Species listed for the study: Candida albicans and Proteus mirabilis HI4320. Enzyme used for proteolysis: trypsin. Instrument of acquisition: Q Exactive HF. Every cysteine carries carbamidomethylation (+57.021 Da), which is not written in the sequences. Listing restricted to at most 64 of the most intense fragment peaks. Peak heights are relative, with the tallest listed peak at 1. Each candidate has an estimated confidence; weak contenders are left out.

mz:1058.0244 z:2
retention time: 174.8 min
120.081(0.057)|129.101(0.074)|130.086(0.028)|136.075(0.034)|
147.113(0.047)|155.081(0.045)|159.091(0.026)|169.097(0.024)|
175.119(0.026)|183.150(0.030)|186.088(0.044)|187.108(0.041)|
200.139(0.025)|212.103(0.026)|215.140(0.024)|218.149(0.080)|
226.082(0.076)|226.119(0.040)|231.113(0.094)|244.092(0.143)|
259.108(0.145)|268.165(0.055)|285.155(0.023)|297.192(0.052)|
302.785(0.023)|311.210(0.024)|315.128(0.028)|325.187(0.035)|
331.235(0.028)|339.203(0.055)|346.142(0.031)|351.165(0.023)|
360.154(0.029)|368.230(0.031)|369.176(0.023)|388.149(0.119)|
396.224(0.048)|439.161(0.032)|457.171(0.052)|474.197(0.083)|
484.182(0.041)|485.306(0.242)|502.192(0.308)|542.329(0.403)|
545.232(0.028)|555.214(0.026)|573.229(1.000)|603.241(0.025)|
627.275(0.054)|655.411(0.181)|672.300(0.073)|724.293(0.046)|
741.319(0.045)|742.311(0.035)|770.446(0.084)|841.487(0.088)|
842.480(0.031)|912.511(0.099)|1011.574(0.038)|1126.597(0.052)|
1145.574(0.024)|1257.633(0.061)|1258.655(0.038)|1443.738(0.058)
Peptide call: (pyro)-QFENAVSVMDVAADIGPGLAK - 99%
Elemental formula: C93H147N23O31S
Bond coverage: 17 of 20
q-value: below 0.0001
Neutral mass: 2114.034 Da
Annotated peaks: 120.08 (immonium F), 129.10 (y1-H2O), 130.09 (y1-NH3), 147.11 (y1), 155.08 (internal GP), 169.10 (internal VS-H2O), 186.09 (internal NA), 187.11 (internal VS), 200.14 (y2-H2O), 212.10 (internal GPG), 218.15 (y2), 226.08 (internal EN-H2O), 231.11 (a2), 244.09 (internal EN), 259.11 (b2), 268.17 (internal IGP), 285.16 (internal NAV), 315.13 (internal ENA), 325.19 (internal IGPG), 331.24 (y3), 339.20 (internal PGLA), 346.14 (internal VMD), 360.15 (a3), 388.15 (b3), 474.20 (a4), 484.18 (b4-H2O), 485.31 (y5), 502.19 (b4), 542.33 (y6), 545.23 (a5), 555.21 (b5-H2O), 573.23 (b5), 655.41 (y7), 672.30 (b6), 741.32 (b7-H2O), 742.31 (b7-NH3), 770.45 (y8), 841.49 (y9), 912.51 (y10), 1011.57 (y11), 1126.60 (y12), 1257.63 (y13), 1443.74 (y15)